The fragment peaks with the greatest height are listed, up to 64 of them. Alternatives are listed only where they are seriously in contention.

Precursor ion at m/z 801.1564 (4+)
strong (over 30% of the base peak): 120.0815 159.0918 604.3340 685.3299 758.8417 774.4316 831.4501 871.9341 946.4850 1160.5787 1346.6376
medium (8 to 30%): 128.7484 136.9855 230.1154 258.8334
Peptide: NKDHGM(ox)LSAAASLGM(ox)ILLWDVDGGLTQIDK 0.90
Chemical formula: C138H225N37O46S2; Monoisotopic mass: 3200.5846 Da; Matched intensity: 81%; Bonds covered: 9 of 29; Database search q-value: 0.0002; Protein: 26S proteasome non-ATPase regulatory subunit 2 (PSMD2, Q13200); Location: 402-431
Peaks accounted for: 159.09 imm W, 230.12 int TQ, 604.33 y5, 685.33 b14(2+), 758.84 b15(2+), 774.43 y7, 831.45 y8, 871.93 b17(2+), 946.49 y9, 1160.58 y11, 1346.64 y12

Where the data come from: The material is from Homo sapiens. Formaldehyde cross-linking, lysis with bortezomib, anti-FLAG agarose pull-down, 3xFLAG peptide elution, decrosslinking in LDS buffer, short SDS-PAGE, in-gel trypsin digestion, LC-MS/MS on Q Exactive. Sample conditions: strain: HCT116; material: cells; genotype: PSMD6-EGFP-3xFLAG knock-in (homozygous); treatment: formaldehyde cross-linking 0.2%; extract: anti-FLAG pull-down, FLAG peptide elution. Digestion of the proteins employed trypsin. Acquisition: HCD on Q Exactive.